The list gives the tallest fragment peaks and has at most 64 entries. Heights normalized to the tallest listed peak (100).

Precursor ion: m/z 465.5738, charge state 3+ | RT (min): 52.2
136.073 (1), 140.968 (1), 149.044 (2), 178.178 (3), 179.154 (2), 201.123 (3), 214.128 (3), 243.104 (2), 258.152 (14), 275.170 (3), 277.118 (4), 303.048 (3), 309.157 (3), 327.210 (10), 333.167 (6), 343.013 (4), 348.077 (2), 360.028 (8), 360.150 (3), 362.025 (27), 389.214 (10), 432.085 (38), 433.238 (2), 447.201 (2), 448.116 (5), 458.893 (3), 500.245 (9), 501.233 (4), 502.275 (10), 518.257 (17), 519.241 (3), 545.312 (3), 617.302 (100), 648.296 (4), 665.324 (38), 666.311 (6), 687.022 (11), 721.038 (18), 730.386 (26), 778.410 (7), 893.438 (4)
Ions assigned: 275.170 y(2) +QK | 389.214 y(3) +N | 518.257 y(4) +E | 665.324 y(5) +F | 333.167 y(5)^2+ | 778.410 y(6) +L | 893.438 y(7) +D | 258.152 b(2) +RT | 502.275 b(4) +PF | 617.302 b(5) +D | 309.157 b(5)^2+ | 730.386 b(6) +L | 500.245 y(4)-H2O | 501.233 y(4)-NH3 | 648.296 y(5)-NH3 | 327.210 a(3) | 277.118 internal-FE
Sequence: RTPFDLFENQK (99%)
PTMs: none
Calculated mass: 1393.6990 Da
Mass error: +0.4 ppm
Matched intensity: 63%
Cleavages seen: 7 of 10
Organism: Drosophila melanogaster

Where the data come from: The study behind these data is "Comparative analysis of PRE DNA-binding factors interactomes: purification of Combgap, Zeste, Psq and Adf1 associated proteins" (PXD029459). Material from Drosophila melanogaster was analysed. Sample details: strain: S2 cells; material: nuclear extract; extract: immunoprecipitation eluate. The proteins had been digested by trypsin. Instrument of acquisition: Orbitrap Fusion Lumos.